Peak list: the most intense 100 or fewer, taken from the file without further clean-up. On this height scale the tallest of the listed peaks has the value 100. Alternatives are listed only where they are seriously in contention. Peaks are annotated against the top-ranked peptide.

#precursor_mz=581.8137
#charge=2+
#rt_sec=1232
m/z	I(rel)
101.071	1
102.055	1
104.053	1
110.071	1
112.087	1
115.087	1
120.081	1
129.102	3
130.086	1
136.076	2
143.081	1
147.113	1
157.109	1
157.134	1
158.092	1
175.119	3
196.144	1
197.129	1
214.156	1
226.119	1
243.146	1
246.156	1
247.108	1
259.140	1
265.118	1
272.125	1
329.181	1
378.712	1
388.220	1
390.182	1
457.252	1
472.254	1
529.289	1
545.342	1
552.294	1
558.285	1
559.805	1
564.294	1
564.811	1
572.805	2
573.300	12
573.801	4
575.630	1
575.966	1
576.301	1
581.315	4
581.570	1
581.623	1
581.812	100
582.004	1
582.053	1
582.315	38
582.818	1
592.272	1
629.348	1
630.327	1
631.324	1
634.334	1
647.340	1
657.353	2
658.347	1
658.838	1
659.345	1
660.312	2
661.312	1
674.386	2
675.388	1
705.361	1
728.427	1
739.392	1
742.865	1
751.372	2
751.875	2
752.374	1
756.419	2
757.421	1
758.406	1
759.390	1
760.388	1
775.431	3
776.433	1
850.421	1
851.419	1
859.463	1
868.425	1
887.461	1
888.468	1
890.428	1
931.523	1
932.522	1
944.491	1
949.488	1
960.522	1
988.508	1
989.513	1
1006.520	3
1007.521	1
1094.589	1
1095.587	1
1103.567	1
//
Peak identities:
- y1, 175.119
- y5, 634.334
- y7, 850.421
- y8, 949.488
- y9, 1006.520
- b5, 529.289
- b6, 657.353
- b6(2+), 329.181
- b7, 756.419
- b7(2+), 378.712
- b8, 887.461
- b9, 988.508
- y1-H2O, 157.109
- y1-NH3, 158.092
- y2-NH3, 259.140
- y3-NH3, 390.182
- b7-NH3, 739.392
- a7, 728.427
- a8, 859.463
- precursor-H2O(2+), 572.805
- precursor-NH3(2+), 573.300
- precursor(2+), 581.812
- Imm-Q, 101.071
- Imm-M, 104.053
- Imm-R-NH3, 112.087
- precursor-NH3(2+) M+1, 573.801
- precursor(2+) M+1, 582.315
- precursor(2+) M+2, 582.818
- b7 M+1, 757.421
- y7 M+1, 851.419
- b8 M+1, 888.468
- b9 M+1, 989.513
- y9 M+1, 1007.521
Putative peptide: RGVCLQVMTR (confident, 99%)
Intensity explained: 74%
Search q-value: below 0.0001

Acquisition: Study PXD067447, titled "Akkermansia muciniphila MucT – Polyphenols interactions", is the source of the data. Origin (species): Akkermansia muciniphila ATCC BAA-835. Sample conditions: strain: MucT (ATCC BAA-835); material: cells; medium: basal medium; treatment: vehicle control; time: 12 h. The digestion used trypsin. The spectra come from Orbitrap Exploris 480, and fragmentation was by HCD.